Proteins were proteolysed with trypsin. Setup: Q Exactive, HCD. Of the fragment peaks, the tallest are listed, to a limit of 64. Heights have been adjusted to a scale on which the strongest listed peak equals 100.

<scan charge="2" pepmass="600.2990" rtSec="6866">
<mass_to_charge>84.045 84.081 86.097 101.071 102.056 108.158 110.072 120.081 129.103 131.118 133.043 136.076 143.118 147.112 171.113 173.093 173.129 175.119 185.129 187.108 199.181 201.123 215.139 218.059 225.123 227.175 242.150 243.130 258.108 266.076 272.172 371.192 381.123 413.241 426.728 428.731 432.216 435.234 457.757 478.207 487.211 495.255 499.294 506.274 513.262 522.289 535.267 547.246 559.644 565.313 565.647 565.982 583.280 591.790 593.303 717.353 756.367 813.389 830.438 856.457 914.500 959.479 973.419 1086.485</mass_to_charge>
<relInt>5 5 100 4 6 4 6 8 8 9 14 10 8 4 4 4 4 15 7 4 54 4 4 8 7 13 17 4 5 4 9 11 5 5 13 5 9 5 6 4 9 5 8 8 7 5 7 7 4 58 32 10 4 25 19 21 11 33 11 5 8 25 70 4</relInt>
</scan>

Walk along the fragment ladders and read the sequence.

The neutral mass of the precursor (m/z 600.2990, 2+) is 1198.583 Da.

y ladder, read from the C-terminal end, beginning with water plus a proton (19.018):
y1 175.119: +156.101 = R
y2 272.172: +97.053 = P
y3 435.234: +163.062 = Y
y4 506.274: +71.040 = A
y5 593.303: +87.029 = S
y6 756.367: +163.064 = Y
y7 813.389: +57.022 = G
y8 973.419: +160.030 = C(+57.02)
What is left from the last y ion to MH+: 226.17 = perhaps L/I + L/I

These singly charged ions give only part of the sequence: [gap 226.17]C(cam)GYSAYPR.

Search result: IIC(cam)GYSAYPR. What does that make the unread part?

226.17 = II (calculated 226.168)
The whole peptide comes to 1198.580 Da, against 1198.583 measured.

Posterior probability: 0.99
Fragment ions:
175.12,y1
272.17,y2
435.23,y3
506.27,y4
593.30,y5
756.37,y6
813.39,y7
973.42,y8
487.21,y8(2+)
227.18,b2
478.21,y8-H2O(2+)
199.18,a2
591.79,p-NH3(2+)
218.06,internal-C(cam)G
381.12,internal-C(cam)GY
86.10,imm L/I
133.04,imm C(cam)
136.08,imm Y